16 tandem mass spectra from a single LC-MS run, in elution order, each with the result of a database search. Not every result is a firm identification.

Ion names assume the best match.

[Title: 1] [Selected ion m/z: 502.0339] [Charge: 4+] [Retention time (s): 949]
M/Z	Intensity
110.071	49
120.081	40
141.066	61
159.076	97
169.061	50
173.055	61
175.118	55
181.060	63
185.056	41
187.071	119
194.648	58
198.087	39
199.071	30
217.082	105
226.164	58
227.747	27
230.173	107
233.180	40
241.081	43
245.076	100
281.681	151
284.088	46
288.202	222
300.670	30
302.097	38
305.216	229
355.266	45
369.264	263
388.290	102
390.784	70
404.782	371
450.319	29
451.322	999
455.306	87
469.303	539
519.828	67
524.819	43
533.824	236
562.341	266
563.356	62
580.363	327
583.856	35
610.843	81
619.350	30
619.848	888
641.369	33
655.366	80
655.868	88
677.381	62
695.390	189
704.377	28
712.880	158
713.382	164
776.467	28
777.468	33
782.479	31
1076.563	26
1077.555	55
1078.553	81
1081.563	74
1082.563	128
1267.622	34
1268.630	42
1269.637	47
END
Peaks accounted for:
451.322 → y1
226.164 → y1(2+)
580.363 → y2
695.390 → y3
369.264 → b1(2+)
404.782 → b2(2+)
469.303 → b3(2+)
533.824 → b4(2+)
562.341 → b5(2+)
619.848 → b6(2+)
655.366 → b7(2+)
712.880 → b8(2+)
281.681 → y2-H2O(2+)
677.381 → y3-H2O
524.819 → b4-H2O(2+)
610.843 → b6-H2O(2+)
159.076 → internal EG-CO
169.061 → internal EG-H2O
173.055 → internal GD
187.071 → internal EG
217.082 → internal DE-CO
245.076 → internal DE
284.088 → internal EGD-H2O
302.097 → internal EGD
305.216 → tag ion
655.868 → b7(2+) M+1
713.382 → b8(2+) M+1
ID: (tmtpro)-K(tmtpro)AEEGDADEK(tmtpro) with an M+1 precursor (confidence 0.99)
Share of listed intensity explained: 74% | Source protein: 17S U2 SnRNP complex component HTATSF1 (HTATSF1, O43719) | Organism: Homo sapiens | Precursor neutral mass: 2004.106 Da (M+1 peak)

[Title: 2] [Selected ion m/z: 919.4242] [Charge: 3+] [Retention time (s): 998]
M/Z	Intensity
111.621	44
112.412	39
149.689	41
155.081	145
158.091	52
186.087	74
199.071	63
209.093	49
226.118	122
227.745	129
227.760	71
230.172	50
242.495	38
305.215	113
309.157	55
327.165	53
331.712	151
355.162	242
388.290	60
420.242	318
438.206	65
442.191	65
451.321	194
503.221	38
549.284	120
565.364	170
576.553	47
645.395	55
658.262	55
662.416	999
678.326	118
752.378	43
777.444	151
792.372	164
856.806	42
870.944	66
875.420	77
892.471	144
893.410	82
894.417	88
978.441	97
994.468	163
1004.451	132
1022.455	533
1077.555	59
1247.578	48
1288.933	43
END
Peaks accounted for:
451.321 → y1
565.364 → y2
662.416 → y3
331.712 → y3(2+)
777.444 → y4
892.471 → y5
1077.555 → y7
420.242 → b1
549.284 → b2
678.326 → b3
792.372 → b4
893.410 → b5
1022.455 → b6
1247.578 → b9
645.395 → y3-NH3
1004.451 → b6-H2O
994.468 → a6
155.081 → internal PG
158.091 → internal NA-CO
186.087 → internal NA
226.118 → internal PGA
355.162 → internal EPGA
442.191 → internal NTEP
305.215 → tag ion
894.417 → b5 M+1
ID: (tmtpro)-N(deam)EENTEPGAESSENADDPNK(tmtpro) (confidence 0.99)
Precursor mass error: -1.7 ppm | Share of listed intensity explained: 78% | Source protein: Matrin-3 (MATR3, P43243) | Organism: Homo sapiens | Precursor neutral mass: 2755.251 Da

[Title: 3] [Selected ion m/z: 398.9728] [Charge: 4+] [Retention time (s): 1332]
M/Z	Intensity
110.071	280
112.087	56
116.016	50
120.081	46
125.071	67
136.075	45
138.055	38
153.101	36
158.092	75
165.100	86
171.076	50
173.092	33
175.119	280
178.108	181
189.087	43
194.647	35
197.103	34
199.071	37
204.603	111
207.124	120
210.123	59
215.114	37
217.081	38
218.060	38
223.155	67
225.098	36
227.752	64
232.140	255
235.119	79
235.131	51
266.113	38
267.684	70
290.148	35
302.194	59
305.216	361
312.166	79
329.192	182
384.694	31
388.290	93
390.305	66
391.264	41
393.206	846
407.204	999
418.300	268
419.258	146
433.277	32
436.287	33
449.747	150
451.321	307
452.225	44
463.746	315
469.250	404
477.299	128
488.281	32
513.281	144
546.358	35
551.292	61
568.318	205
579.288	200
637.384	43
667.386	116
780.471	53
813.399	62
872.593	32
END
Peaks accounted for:
175.119 → y1
232.140 → y2
329.192 → y3
165.100 → y3(2+)
469.250 → y5
235.131 → y5(2+)
568.318 → y6
667.386 → y7
780.471 → y8
419.258 → b1
579.288 → b2
813.399 → b4
407.204 → b4(2+)
463.746 → b5(2+)
513.281 → b6(2+)
158.092 → y1-NH3
215.114 → y2-NH3
312.166 → y3-NH3
452.225 → y5-NH3
391.264 → a1
551.292 → a2
207.124 → internal PH-CO
235.119 → internal PH
110.071 → H immonium
112.087 → R-NH3 immonium
305.216 → tag ion
ID: (tmtpro)-NC(cam)PHIVVGT(-h2o)PGR (confidence 0.90)
Precursor mass error: +2.7 ppm | Share of listed intensity explained: 58% | Source protein: Spliceosome RNA helicase DDX39B (DDX39B, Q13838) | Organism: Homo sapiens | Precursor neutral mass: 1591.862 Da

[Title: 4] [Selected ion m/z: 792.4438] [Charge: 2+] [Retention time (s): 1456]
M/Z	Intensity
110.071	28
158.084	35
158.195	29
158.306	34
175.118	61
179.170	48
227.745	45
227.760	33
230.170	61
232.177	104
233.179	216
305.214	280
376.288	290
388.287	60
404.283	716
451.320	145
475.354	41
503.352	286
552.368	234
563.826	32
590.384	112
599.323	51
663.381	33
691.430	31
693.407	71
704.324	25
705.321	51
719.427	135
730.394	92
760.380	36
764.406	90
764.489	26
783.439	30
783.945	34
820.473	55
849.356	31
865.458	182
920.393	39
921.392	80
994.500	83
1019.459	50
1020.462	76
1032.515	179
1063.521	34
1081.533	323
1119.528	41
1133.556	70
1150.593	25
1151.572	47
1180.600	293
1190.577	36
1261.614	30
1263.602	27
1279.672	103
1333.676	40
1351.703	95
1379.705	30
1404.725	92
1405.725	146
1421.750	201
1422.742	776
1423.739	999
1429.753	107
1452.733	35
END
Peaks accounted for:
451.320 → y1
552.368 → y2
764.406 → y4
865.458 → y5
994.500 → y6
1081.533 → y7
1180.600 → y8
404.283 → b1
503.352 → b2
590.384 → b3
719.427 → b4
820.473 → b5
1032.515 → b7
1133.556 → b8
1063.521 → y7-H2O
376.288 → a1
475.354 → a2
691.430 → a4
783.439 → p-H2O(2+)
305.214 → tag ion
783.945 → p-H2O(2+) M+1
ID: (tmtpro)-VVSETN(-nh3)DTK(tmtpro) (confidence 0.75) / something else (confidence 0.25)
Precursor neutral mass: 1582.873 Da

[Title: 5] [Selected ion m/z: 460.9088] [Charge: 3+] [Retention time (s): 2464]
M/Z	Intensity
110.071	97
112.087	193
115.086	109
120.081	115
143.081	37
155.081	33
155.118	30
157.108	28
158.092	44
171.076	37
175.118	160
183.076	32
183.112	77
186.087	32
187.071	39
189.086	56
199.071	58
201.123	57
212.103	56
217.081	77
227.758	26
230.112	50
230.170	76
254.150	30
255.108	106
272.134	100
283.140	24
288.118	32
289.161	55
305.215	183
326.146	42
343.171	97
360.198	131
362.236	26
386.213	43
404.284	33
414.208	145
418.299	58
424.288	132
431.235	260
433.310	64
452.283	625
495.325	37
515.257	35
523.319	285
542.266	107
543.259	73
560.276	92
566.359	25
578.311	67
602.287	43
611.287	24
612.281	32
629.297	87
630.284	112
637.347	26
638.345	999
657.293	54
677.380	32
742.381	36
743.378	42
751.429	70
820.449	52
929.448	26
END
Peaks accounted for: -
ID: no reliable match
Precursor neutral mass: 1379.705 Da

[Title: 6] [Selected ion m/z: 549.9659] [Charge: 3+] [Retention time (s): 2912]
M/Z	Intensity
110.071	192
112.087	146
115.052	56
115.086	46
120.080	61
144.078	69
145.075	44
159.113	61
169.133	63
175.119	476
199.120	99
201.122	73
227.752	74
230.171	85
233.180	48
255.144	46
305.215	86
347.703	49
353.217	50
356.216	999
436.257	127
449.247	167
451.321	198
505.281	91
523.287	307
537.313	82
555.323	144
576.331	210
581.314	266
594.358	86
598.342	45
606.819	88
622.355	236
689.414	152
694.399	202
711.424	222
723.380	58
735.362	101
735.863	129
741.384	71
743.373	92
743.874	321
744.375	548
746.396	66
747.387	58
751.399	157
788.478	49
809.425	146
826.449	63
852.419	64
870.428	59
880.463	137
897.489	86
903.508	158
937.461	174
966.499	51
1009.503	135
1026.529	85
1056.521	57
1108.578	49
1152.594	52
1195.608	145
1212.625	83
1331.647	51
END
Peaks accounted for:
175.119 → y1
598.342 → y5
711.424 → y6
356.216 → y6(2+)
826.449 → y7
897.489 → y8
449.247 → y8(2+)
1026.529 → y9
1212.625 → y11
606.819 → y11(2+)
436.257 → b1
523.287 → b2
622.355 → b3
751.399 → b4
937.461 → b6
581.314 → y5-NH3
694.399 → y6-NH3
347.703 → y6-NH3(2+)
809.425 → y7-NH3
880.463 → y8-NH3
1009.503 → y9-NH3
1108.578 → y10-NH3
1195.608 → y11-NH3
505.281 → b2-H2O
594.358 → a3
112.087 → R-NH3 immonium
305.215 → tag ion
ID: (tmtpro)-MSVEADIN(-nh3)GLRR (confidence 0.70) / something else (confidence 0.30)
Precursor neutral mass: 1646.876 Da

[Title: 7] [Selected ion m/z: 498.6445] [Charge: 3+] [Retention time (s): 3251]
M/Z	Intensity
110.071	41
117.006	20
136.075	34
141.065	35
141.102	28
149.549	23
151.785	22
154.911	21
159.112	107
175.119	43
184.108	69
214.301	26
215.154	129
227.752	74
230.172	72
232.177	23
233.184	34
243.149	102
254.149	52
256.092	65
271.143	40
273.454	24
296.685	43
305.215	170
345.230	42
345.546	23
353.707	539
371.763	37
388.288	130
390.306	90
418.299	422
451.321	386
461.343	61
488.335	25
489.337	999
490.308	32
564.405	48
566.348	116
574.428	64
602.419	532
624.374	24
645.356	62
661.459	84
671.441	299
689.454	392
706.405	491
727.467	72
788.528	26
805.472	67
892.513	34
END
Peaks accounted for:
451.321 → y1
566.348 → y2
706.405 → y4
353.707 → y4(2+)
805.472 → y5
892.513 → y6
418.299 → b1
489.337 → b2
602.419 → b3
689.454 → b4
788.528 → b5
671.441 → b4-H2O
390.306 → a1
461.343 → a2
574.428 → a3
661.459 → a4
141.065 → internal GT(-h2o)
256.092 → internal GT(-h2o)D
305.215 → tag ion
ID: (tmtpro)-LALSVGT(-h2o)DK(tmtpro) (confidence 0.85) / something else (confidence 0.15)
Precursor mass error: +0.4 ppm | Share of listed intensity explained: 76% | Source protein: p21-activated protein kinase-interacting protein 1 (PAK1IP1, Q9NWT1) | Organism: Homo sapiens | Precursor neutral mass: 1492.912 Da

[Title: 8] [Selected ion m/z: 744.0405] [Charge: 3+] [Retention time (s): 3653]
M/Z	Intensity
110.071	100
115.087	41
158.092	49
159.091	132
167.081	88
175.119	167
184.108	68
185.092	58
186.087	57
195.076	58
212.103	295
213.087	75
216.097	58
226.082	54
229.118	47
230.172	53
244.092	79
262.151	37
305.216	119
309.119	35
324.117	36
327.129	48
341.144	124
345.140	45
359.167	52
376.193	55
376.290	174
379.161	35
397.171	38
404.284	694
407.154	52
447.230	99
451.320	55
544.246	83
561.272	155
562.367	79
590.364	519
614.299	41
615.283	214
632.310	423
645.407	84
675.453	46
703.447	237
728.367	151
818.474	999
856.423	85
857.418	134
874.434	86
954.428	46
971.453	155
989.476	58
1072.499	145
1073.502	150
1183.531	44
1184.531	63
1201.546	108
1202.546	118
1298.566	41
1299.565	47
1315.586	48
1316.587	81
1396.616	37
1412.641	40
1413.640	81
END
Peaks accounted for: -
ID: unidentified
Precursor neutral mass: 2229.100 Da

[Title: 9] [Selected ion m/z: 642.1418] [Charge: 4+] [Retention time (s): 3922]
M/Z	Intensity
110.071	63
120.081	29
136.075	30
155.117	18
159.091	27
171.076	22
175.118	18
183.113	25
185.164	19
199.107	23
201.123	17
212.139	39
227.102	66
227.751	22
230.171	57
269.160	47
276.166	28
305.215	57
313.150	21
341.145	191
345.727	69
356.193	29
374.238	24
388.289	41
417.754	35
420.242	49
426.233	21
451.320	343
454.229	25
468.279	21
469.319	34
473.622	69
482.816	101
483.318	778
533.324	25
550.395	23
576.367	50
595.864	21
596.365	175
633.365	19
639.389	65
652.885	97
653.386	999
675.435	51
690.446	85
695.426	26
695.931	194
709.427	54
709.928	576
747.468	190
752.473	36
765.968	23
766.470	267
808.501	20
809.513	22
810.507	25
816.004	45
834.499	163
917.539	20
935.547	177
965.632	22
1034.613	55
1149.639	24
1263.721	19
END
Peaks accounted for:
451.320 → y1
690.446 → y4
345.727 → y4(2+)
747.468 → y5
374.238 → y5(2+)
834.499 → y6
417.754 → y6(2+)
935.547 → y7
468.279 → y7(2+)
1034.613 → y8
420.242 → b1
533.324 → b2
965.632 → b3
483.318 → b3(2+)
596.365 → b5(2+)
653.386 → b6(2+)
709.928 → b7(2+)
766.470 → b8(2+)
816.004 → b9(2+)
917.539 → y7-H2O
155.117 → internal T(-h2o)V-CO
183.113 → internal T(-h2o)V
199.107 → internal PE-CO
201.123 → internal VT
227.102 → internal PE
341.145 → internal PEN
454.229 → internal PENI
305.215 → tag ion
ID: (tmtpro)-DLK(tmtpro)PENILVTSGGT(-h2o)VK(tmtpro) (confidence 0.85) / something else (confidence 0.15)
Precursor mass error: +0.8 ppm | Share of listed intensity explained: 75% | Source protein: Cyclin-dependent kinase 4 (CDK4, P11802) | Organism: Homo sapiens | Precursor neutral mass: 2564.538 Da

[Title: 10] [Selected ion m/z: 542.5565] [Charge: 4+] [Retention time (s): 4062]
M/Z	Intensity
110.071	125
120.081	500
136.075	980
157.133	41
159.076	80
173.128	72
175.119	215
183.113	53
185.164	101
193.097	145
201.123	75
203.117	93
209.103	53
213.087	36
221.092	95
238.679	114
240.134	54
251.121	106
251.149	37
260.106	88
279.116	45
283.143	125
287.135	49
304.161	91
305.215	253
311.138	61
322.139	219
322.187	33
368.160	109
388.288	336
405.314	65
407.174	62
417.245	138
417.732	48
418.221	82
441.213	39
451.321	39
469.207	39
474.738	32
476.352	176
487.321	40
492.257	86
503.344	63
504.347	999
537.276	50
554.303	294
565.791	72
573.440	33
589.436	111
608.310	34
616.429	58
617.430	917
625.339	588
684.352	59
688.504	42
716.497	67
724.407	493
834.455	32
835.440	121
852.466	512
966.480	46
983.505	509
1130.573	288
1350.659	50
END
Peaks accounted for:
175.119 → y1
304.161 → y2
417.245 → y3
554.303 → y4
625.339 → y5
724.407 → y6
852.466 → y7
983.505 → y8
492.257 → y8(2+)
1130.573 → y9
565.791 → y9(2+)
1350.659 → y11
504.347 → b2
617.430 → b3
716.497 → b4
287.135 → y2-NH3
537.276 → y4-NH3
608.310 → y5-NH3
834.455 → y7-H2O
835.440 → y7-NH3
417.732 → y7-H2O(2+)
418.221 → y7-NH3(2+)
966.480 → y8-NH3
487.321 → b2-NH3
405.314 → a1
476.352 → a2
589.436 → a3
688.504 → a4
159.076 → internal TG
173.128 → internal VT-CO
183.113 → internal VT-H2O
193.097 → internal GY-CO
201.123 → internal VT
209.103 → internal AH
221.092 → internal GY
251.121 → internal FM-CO
251.149 → internal HL
260.106 → internal MQ
279.116 → internal FM
283.143 → internal YF-CO
311.138 → internal YF
322.139 → internal TGY
322.187 → internal AHL
368.160 → internal GYF
407.174 → internal FMQ
469.207 → internal TGYF
110.071 → H immonium
120.081 → F immonium
136.075 → Y immonium
305.215 → tag ion
ID: (tmtpro)-KALVTGYFMQVAHLER (confidence 0.65) / K(tmtpro)ALVTGYFMQVAHLER (confidence 0.30)
Source protein: ATP-dependent RNA helicase DHX15 (DHX15, O43143) | Organism: Homo sapiens | Precursor neutral mass: 2166.197 Da

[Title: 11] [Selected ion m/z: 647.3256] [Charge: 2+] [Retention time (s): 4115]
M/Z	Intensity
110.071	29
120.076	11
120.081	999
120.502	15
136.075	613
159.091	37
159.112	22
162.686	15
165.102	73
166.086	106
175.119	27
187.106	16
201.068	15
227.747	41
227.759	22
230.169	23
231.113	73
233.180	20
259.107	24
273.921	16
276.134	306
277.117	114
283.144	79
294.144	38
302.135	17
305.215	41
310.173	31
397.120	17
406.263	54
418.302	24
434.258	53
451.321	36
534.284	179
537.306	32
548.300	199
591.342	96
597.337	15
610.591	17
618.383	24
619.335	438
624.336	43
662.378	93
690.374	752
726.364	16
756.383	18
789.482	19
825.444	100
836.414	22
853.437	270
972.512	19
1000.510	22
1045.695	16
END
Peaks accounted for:
166.086 → y1
294.144 → y2
434.258 → b1
548.300 → b2
619.335 → b3
690.374 → b4
853.437 → b5
1000.510 → b6
276.134 → y2-H2O
277.117 → y2-NH3
836.414 → b5-NH3
406.263 → a1
591.342 → a3
662.378 → a4
825.444 → a5
972.512 → a6
120.081 → F immonium
136.075 → Y immonium
305.215 → tag ion
ID: (tmtpro)-ENAAYFQF (confidence 0.99)
Precursor mass error: +0.4 ppm | Share of listed intensity explained: 80% | Precursor neutral mass: 1292.637 Da

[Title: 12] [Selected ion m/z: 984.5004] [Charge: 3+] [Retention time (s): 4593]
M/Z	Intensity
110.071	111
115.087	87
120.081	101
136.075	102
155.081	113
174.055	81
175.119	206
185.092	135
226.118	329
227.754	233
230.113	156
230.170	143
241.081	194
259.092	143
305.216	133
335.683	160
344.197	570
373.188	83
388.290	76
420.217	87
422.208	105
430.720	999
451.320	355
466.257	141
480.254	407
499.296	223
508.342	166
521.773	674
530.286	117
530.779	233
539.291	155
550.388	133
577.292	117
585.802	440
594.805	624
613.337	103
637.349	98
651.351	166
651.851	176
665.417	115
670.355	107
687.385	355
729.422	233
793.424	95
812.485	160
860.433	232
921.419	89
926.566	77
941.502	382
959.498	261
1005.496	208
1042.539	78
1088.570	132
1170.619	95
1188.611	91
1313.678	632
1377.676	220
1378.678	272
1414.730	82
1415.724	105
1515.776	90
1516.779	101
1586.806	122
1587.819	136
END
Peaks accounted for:
175.119 → y1
420.217 → y4
793.424 → y7
1005.496 → y9
1377.676 → y12
499.296 → b2
613.337 → b3
670.355 → b4
335.683 → b4(2+)
860.433 → b5
430.720 → b5(2+)
959.498 → b6
480.254 → b6(2+)
530.779 → b7(2+)
1188.611 → b8
594.805 → b8(2+)
651.351 → b9(2+)
729.422 → y7-CH4SO
1088.570 → y10-CH4SO
1313.678 → y12-CH4SO
1414.730 → y13-CH4SO
1515.776 → y14-CH4SO
1586.806 → y15-CH4SO
422.208 → b5-NH3(2+)
941.502 → b6-H2O
1042.539 → b7-H2O
521.773 → b7-H2O(2+)
585.802 → b8-H2O(2+)
226.118 → internal PQ
230.113 → internal TQ
373.188 → internal PQF
110.071 → H immonium
120.081 → F immonium
305.216 → tag ion
651.851 → b9(2+) M+1
1378.678 → y12 M+1
1415.724 → y13-CH4SO M+1
1516.779 → y14-CH4SO M+1
1587.819 → y15-CH4SO M+1
ID: (tmtpro)-GHNGW(kyn)VTQIATTPQFPDM(ox)ILSASR (confidence 0.90)
Precursor mass error: -4.7 ppm | Share of listed intensity explained: 69% | Source protein: Small ribosomal subunit protein RACK1 (RACK1, P63244) | Organism: Homo sapiens | Precursor neutral mass: 2950.479 Da

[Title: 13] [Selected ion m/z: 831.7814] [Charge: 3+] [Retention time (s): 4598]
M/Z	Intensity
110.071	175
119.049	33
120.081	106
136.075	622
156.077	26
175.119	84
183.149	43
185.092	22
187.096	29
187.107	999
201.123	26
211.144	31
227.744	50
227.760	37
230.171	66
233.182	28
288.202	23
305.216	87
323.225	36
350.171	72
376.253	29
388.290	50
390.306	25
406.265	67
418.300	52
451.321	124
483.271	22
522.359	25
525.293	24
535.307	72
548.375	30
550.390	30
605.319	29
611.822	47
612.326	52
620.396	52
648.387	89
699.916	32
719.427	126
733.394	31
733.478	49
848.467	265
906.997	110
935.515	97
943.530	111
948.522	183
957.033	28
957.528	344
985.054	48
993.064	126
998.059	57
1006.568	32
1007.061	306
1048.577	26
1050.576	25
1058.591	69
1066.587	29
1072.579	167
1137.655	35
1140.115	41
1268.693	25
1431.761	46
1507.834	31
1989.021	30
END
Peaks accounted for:
187.107 → y2
350.171 → y3
406.265 → b1
535.307 → b2
648.387 → b3
719.427 → b4
848.467 → b5
699.916 → b10(2+)
906.997 → b14(2+)
957.528 → b15(2+)
1007.061 → b16(2+)
1072.579 → b17(2+)
948.522 → b15-H2O(2+)
998.059 → b16-H2O(2+)
620.396 → a3
183.149 → internal PI-CO
201.123 → internal TV
211.144 → internal PI
136.075 → Y immonium
305.216 → tag ion
ID: (tmtpro)-TELAEPIAIRPTSETVMYPA (confidence 0.99)
Precursor mass error: +2.7 ppm | Share of listed intensity explained: 64% | Source protein: Bifunctional glutamate/proline--tRNA ligase (EPRS1, P07814) | Organism: Homo sapiens | Precursor neutral mass: 2492.322 Da

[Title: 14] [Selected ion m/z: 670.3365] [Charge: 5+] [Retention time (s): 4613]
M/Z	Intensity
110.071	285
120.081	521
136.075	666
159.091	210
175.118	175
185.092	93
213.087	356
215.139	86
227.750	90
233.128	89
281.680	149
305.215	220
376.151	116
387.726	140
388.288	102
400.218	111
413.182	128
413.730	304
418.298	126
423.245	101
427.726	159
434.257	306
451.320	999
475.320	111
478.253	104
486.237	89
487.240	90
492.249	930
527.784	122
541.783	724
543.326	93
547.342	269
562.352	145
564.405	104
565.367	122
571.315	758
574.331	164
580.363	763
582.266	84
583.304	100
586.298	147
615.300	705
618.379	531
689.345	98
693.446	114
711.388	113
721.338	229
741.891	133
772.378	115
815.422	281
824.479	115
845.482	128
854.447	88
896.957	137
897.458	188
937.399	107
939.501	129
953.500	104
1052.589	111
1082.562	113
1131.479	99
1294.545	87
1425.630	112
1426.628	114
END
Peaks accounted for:
451.320 → y1
580.363 → y2
693.446 → y3
741.891 → y9(2+)
815.422 → y10(2+)
896.957 → y11(2+)
953.500 → y12(2+)
434.257 → b1
571.315 → b2
854.447 → b4
427.726 → b4(2+)
492.249 → b5(2+)
1082.562 → b6
541.783 → b6(2+)
615.300 → b7(2+)
721.338 → b9(2+)
562.352 → y2-H2O
281.680 → y2-H2O(2+)
543.326 → a2
185.092 → internal PD-CO
213.087 → internal PD
376.151 → internal EVM(ox)
413.182 → internal PWE
582.266 → internal FYRD
110.071 → H immonium
120.081 → F immonium
136.075 → Y immonium
159.091 → W immonium
305.215 → tag ion
897.458 → y11(2+) M+1
ID: (tmtpro)-EHPWEVM(ox)PDLYFYRDPEEIEK(tmtpro) with an M+1 precursor (confidence 0.99)
Share of listed intensity explained: 68% | Precursor neutral mass: 3346.646 Da (M+1 peak)

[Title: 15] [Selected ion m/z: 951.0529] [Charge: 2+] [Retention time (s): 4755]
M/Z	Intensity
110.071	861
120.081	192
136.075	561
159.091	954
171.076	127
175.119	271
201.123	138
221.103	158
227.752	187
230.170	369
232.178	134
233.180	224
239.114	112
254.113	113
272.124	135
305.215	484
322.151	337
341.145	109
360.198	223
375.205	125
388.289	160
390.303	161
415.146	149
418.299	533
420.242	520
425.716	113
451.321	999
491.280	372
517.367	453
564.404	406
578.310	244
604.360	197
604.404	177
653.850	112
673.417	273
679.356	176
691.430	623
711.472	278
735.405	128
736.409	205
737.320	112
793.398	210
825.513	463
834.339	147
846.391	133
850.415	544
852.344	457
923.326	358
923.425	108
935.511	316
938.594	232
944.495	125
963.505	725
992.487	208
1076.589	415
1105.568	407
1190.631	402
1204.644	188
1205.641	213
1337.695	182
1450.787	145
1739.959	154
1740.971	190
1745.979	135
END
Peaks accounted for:
451.321 → y1
564.404 → y2
711.472 → y3
825.513 → y4
938.594 → y5
420.242 → b1
491.280 → b2
578.310 → b3
679.356 → b4
793.398 → b5
850.415 → b6
963.505 → b7
1076.589 → b8
1190.631 → b9
1337.695 → b10
1450.787 → b11
935.511 → a7
375.205 → internal INF
120.081 → F immonium
305.215 → tag ion
ID: (tmtpro)-DASTNGLINFIK(tmtpro) (confidence 0.99)
Precursor mass error: -0.1 ppm | Share of listed intensity explained: 40% | Source protein: Glucose-6-phosphate isomerase (GPI, P06744) | Organism: Homo sapiens | Precursor neutral mass: 1900.091 Da

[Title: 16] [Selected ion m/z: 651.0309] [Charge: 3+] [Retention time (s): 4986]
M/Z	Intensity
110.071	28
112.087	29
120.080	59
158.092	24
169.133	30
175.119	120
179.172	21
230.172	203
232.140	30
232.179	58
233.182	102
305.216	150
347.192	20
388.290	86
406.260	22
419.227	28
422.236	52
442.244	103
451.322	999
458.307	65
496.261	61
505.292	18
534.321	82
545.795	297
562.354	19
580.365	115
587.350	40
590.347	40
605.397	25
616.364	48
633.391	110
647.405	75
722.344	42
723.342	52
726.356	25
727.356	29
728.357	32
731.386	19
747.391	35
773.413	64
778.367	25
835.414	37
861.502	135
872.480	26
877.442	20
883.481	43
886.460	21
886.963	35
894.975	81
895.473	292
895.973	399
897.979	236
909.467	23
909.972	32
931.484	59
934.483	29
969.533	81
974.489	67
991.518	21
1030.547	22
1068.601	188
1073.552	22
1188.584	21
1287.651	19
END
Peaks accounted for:
175.119 → y1
232.140 → y2
458.307 → y4
587.350 → y5
991.518 → y9
496.261 → y9(2+)
545.795 → y10(2+)
773.413 → y15(2+)
406.260 → b1
534.321 → b3
647.405 → b4
861.502 → b6
158.092 → y1-NH3
778.367 → y7-NH3
877.442 → y8-NH3
974.489 → y9-NH3
1073.552 → y10-NH3
1188.584 → y11-NH3
1287.651 → y12-NH3
112.087 → R-NH3 immonium
305.216 → tag ion
ID: (tmtpro)-TGAIVDVPVGEELLGR + a sodium ion in place of a proton (+21.982 Da) (site open) (confidence 0.90)
Source protein: ATP synthase F(1) complex subunit alpha, mitochondrial (ATP5F1A, P25705) | Organism: Homo sapiens | Precursor neutral mass: 1950.071 Da

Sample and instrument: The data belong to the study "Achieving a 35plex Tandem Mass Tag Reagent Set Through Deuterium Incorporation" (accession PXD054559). Organism(s): Homo sapiens. Peptides were produced with trypsin as the protease. Tandem mass spectra were obtained by HCD.